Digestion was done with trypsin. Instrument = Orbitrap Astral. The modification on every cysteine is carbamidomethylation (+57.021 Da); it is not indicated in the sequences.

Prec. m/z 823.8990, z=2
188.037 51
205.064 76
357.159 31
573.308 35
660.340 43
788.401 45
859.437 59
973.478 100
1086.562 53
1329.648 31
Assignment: GM[Oxidation]LDQINAQSGNGGLR
Probability correct: 0.99
Modifications: oxidation on M2 | Intensity explained: 84% | Bond coverage: 8 of 15 | Residues whose order the peaks leave open: G1-M2, D4-Q5, G11-R16
Annotation: 205.064 b2; 573.308 y6; 660.340 y7; 788.401 y8; 859.437 y9; 973.478 y10; 1086.562 y11; 1329.648 y13